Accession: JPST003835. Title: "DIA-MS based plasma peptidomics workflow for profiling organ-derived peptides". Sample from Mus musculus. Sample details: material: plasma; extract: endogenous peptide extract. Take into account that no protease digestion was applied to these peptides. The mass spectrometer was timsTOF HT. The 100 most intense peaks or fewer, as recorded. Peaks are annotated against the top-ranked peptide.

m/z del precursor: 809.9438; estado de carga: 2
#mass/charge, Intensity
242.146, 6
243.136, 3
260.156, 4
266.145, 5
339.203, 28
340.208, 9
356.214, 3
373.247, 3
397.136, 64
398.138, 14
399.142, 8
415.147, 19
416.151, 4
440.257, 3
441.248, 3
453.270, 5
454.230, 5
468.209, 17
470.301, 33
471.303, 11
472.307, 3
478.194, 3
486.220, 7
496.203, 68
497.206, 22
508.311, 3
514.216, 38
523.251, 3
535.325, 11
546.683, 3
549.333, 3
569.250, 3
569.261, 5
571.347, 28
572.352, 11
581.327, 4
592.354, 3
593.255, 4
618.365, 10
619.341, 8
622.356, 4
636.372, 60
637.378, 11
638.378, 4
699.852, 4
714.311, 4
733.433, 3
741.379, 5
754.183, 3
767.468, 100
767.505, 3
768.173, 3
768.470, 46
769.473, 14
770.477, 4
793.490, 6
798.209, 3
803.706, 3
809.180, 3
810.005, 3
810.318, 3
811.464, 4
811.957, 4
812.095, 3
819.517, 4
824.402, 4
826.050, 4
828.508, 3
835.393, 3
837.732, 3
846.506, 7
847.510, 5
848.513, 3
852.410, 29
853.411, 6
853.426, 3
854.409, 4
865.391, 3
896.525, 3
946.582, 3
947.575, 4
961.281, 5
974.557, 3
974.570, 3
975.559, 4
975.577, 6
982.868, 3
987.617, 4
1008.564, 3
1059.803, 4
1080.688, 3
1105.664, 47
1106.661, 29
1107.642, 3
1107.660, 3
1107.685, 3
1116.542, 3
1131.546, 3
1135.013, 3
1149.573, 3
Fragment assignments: 260.156 (y2 +QL), 373.247 (y3 +L), 470.301 (y4 +P), 571.347 (y5 +T), 767.468 (y7 +PV), 1105.664 (y10 +PLQ), 415.147 (b4), 514.216 (b5 +V), 852.410 (b8 +PLQ), 1149.573 (b11 +PVT), 243.136 (y2-NH3), 356.214 (y3-NH3), 453.270 (y4-NH3), 397.136 (b4-H2O), 496.203 (b5-H2O), 593.255 (b6-H2O), 835.393 (b8-NH3), 486.220 (a5), 339.203 (internal-PLQ), 508.311 (internal-PVTPL), 535.325 (internal-PLQPV), 622.356 (internal-PSVPLQ), 636.372 (internal-PLQPVT), 340.208 (internal-PLQ M+1), 398.138 (b4-H2O M+1), 399.142 (b4-H2O M+2), 416.151 (b4 M+1), 471.303 (y4 M+1), 472.307 (y4 M+2), 497.206 (b5-H2O M+1), 572.352 (y5 M+1), 637.378 (internal-PLQPVT M+1), 638.378 (internal-PLQPVT M+2), 768.470 (y7 M+1), 769.473 (y7 M+2), 770.477 (y7 M+3), 853.411 (b8 M+1), 854.409 (b8 M+2), 1106.661 (y10 M+1), 1107.660 (y10 M+2)
Putative peptide: DDPSVPLQPVTPLQL
Confidence in the match: 99%
Other contenders: none in contention
Molecular formula: C73H119N17O24
Theoretical neutral mass: 1617.8614 Da
Matched intensity: 76%
Cleavages seen: 7 of 14
Observed mass: 1617.873 Da
Residues whose order the peaks leave open: D1-S4, P6-Q8, P9-V10, Q14-L15